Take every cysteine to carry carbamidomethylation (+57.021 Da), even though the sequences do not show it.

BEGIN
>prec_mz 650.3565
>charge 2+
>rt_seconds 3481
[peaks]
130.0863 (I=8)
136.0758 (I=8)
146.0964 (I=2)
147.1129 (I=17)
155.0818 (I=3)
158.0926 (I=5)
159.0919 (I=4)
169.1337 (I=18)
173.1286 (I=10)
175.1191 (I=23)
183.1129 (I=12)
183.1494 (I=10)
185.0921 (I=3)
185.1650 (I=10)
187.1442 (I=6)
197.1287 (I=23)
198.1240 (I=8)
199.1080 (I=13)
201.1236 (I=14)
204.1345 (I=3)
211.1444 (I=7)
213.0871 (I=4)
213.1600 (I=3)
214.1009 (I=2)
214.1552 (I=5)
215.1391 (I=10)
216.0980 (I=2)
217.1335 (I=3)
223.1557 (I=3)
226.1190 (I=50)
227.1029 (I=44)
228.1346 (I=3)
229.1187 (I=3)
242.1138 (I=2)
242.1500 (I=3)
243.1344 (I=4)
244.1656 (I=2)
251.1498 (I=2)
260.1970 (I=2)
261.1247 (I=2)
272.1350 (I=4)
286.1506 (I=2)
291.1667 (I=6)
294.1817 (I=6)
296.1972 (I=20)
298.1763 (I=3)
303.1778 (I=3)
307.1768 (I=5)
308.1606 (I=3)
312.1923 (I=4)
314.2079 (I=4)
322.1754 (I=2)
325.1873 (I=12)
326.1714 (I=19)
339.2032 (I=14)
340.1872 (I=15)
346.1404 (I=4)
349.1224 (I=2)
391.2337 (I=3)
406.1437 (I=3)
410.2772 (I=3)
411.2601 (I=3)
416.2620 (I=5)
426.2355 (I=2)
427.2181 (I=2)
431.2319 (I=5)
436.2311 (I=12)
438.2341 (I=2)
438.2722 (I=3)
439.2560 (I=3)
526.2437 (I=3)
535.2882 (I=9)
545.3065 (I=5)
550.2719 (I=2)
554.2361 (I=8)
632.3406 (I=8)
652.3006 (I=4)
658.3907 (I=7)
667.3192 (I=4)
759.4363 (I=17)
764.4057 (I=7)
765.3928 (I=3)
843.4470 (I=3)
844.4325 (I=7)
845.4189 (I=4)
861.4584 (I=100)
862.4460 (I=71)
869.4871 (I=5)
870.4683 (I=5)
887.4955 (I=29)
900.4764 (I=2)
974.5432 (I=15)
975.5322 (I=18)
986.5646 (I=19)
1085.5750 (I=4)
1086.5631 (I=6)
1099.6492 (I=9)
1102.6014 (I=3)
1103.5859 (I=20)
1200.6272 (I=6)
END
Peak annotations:
158.0926  y1-NH3
169.1337  a2
175.1191  y1
197.1287  b2
272.1350  y2-NH3
294.1817  int(PIT-H2O)
298.1763  a3
308.1606  b3-H2O
312.1923  int(PIT)
326.1714  b3
340.1872  int(PQ(deam)L)
411.2601  a4
426.2355  int(PITN)
431.2319  y7++
436.2311  y3
439.2560  b4
550.2719  y4
764.4057  y6
843.4470  y7-H2O
844.4325  y7-NH3
861.4584  y7
974.5432  y8
1085.5750  y9-H2O
1086.5631  y9-NH3
1103.5859  y9
1200.6272  y10
Possible sequences:
- VPQ(deam)LPITNFNR | 0.95
Modifications: deamidation on Q3; Molecular formula: C59H94N16O17; Monoisotopic mass: 1298.6983 Da; Neutral mass: 1298.698 Da

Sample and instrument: The biological material was derived from Homo sapiens. Recorded for this sample: clinical group: histologically normal; time: fetal; material: heart; extract: SDS-PAGE gel protein fractionation; method: gel fractionation, LTQ Orbitrap Velos; fraction: 05. Digested with trypsin. Ions fragmented via HCD.